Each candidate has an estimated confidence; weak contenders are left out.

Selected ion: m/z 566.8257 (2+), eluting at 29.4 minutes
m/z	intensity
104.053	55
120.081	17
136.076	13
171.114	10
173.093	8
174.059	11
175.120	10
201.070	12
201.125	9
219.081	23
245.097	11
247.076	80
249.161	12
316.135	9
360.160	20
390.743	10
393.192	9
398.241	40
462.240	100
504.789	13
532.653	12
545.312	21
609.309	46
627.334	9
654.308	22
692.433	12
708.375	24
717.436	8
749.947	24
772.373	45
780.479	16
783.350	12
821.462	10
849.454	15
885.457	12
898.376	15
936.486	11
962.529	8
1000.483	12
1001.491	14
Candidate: VALGFQLAEGK
Chance of being right: 35%
Other possibilities: something unlisted (65%)
Fragment ions: imm. F = 120.08, b2 = 171.11, y6-H2O = 627.33, y8 = 849.45, y9 = 962.53

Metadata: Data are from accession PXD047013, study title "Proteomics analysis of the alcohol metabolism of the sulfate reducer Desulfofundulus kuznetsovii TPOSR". Organism(s): Desulfofundulus sp. TPOSR. Conditions of this sample: strain: TPOSR (DSM 110707); genome: GCF_011393055.1; material: cells; treatment: lactate (20 mM) as electron donor; time: mid-exponential phase. The peptides come from proteins digested with trypsin. Fragmentation by HCD; spectra measured on Orbitrap Exploris 480.